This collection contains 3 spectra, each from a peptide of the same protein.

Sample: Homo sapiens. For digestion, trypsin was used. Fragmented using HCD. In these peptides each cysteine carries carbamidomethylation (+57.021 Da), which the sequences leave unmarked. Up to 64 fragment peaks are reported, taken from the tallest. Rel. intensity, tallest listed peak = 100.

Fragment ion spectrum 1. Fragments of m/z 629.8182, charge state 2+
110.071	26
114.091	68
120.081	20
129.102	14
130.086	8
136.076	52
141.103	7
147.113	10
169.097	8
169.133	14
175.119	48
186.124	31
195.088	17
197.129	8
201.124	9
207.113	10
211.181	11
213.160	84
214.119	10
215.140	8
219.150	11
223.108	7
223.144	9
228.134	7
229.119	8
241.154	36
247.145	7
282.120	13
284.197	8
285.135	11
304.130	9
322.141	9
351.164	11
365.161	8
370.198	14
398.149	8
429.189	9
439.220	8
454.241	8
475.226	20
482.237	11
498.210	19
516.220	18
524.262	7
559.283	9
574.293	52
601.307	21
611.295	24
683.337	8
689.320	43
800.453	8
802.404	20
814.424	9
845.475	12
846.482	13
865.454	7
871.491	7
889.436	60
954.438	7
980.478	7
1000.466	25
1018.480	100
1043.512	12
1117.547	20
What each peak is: 1018.48 is y9 | 213.16 is a2 | 114.09 is a1 | 889.44 is y8 | 574.29 is y5 | 175.12 is y1 | 689.32 is y6 | 241.15 is b2 | 1000.47 is y9-H2O | 802.40 is y7 | 1117.55 is y10 | 475.23 is y4 | 370.20 is b3 | 201.12 is internal SL | 223.14 is b2-H2O | 229.12 is internal VE | 439.22 is b4-H2O
Leading candidate: (+42.01)-VVESLDVGQDR (0.99)

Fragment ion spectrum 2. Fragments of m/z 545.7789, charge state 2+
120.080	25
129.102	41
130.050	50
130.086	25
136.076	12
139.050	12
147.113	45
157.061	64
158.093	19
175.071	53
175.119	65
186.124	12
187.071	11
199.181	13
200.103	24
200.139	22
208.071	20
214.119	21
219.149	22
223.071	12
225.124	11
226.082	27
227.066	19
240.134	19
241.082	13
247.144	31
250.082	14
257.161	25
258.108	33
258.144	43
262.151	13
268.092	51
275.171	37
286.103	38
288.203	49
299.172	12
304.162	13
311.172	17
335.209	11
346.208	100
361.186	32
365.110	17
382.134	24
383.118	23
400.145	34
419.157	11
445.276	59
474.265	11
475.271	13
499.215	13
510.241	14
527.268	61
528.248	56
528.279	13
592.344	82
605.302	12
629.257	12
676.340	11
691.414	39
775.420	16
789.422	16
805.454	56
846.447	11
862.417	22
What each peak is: 346.21 is y3 | 592.34 is y5 | 445.28 is y4 | 805.45 is y7 | 268.09 is b2-H2O | 130.05 is a1 | 147.11 is y1 | 258.14 is y2-NH3 | 129.10 is y1-H2O | 691.41 is y6 | 286.10 is b2 | 275.17 is y2 | 400.15 is b3 | 258.11 is a2 | 361.19 is internal NVF | 247.14 is internal VF | 120.08 is imm F | 130.09 is y1-NH3 | 257.16 is y2-H2O | 200.10 is internal AQ | 382.13 is b3-H2O | 383.12 is b3-NH3 | 219.15 is internal VF-CO | 214.12 is internal NV | 499.22 is b4 | 629.26 is b5-NH3 | 299.17 is internal VAQ | 186.12 is internal NV-CO
Leading candidate: (+42.01)-DQNVFVAQK (0.99)

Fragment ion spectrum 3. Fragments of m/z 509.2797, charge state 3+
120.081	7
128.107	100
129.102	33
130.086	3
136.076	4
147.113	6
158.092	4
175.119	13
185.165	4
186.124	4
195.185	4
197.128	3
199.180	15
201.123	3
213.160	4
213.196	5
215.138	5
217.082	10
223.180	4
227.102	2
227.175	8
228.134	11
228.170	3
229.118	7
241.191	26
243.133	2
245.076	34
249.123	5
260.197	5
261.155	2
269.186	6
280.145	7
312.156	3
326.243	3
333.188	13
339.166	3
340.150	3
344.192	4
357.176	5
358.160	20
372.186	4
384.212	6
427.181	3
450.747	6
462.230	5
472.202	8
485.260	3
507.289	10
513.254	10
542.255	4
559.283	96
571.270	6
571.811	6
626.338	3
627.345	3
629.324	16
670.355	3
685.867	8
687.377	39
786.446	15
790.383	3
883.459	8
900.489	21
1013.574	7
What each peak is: 128.11 is a1 | 559.28 is y5 | 687.38 is y6 | 245.08 is internal DE | 241.19 is a2 | 900.49 is y8 | 358.16 is internal IDE | 629.32 is y11^2 | 786.45 is y7 | 175.12 is y1 | 333.19 is y3 | 228.13 is internal LN | 513.25 is b4 | 507.29 is y9^2 | 217.08 is internal DE-CO | 883.46 is y8-NH3 | 685.87 is y12^2 | 472.20 is internal DELN | 1013.57 is y9 | 280.15 is y5^2 | 229.12 is internal ID | 384.21 is b3 | 571.81 is y10^2 | 269.19 is b2 | 450.75 is y8^2 | 357.18 is internal ELN | 215.14 is internal EL-CO | 462.23 is y4 | 344.19 is y6^2 | 542.26 is y5-NH3 | 158.09 is y1-NH3 | 485.26 is a4 | 339.17 is internal ELN-H2O | 228.17 is internal VK | 340.15 is internal IDE-H2O | 201.12 is internal ID-CO | 626.34 is b5 | 670.36 is y6-NH3 | 243.13 is internal EL | 227.10 is internal PE
Leading candidate: (+42.01)-IIDELNVKPEGTR (0.99)

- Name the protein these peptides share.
  Collagen alpha-3(VI) chain (COL6A3, P12111).